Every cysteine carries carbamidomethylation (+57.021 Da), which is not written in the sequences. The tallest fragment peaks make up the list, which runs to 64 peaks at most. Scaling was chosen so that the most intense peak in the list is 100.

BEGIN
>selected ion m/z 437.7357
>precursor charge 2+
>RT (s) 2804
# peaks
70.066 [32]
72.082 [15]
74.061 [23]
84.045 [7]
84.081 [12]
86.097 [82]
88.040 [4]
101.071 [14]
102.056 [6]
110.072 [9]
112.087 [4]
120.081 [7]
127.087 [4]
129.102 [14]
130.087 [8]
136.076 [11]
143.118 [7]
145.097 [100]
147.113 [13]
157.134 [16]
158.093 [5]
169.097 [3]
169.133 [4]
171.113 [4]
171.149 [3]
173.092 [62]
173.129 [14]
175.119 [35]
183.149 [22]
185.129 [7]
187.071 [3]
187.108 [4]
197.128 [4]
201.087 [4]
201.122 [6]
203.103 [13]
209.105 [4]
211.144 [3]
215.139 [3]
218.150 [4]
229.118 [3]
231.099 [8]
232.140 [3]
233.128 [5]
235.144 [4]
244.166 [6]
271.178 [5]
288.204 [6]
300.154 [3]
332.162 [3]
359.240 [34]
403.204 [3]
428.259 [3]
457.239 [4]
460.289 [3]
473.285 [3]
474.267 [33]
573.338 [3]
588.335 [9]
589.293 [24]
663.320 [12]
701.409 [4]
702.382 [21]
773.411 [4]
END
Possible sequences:
#1 TALDN(deam)AIR (very strong)
Chemical formula: C36H63N11O14
Monoisotopic mass: 873.4556 Da
Precursor error: +1.4 ppm
Bond coverage: 7 of 7
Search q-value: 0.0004
Protein match: Paramyosin (unc-15, P10567)
Location: 618-625
Residues whose order the peaks leave open: none
Peak labels: a1 = 74.061, immonium L/I = 86.097, immonium D = 88.040, immonium R-NH3 = 112.087, a2 = 145.097, int(AL-CO) = 157.134, y1-NH3 = 158.093, b2 = 173.092, y1 = 175.119, int(AL) = 185.129, int(N(deam)A) = 187.071, int(LD-CO) = 201.122, int(LD) = 229.118, y2-NH3 = 271.178, y2 = 288.204, int(ALD) = 300.154, y3 = 359.240, y4-NH3 = 457.239, y4 = 474.267, y5 = 589.293, y6 = 702.382, y7 = 773.411

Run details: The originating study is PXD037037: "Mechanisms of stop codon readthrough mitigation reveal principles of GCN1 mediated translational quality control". Species listed for the study: Caenorhabditis elegans and Homo sapiens. The proteins were cleaved with trypsin. Setup: Q Exactive HF, HCD.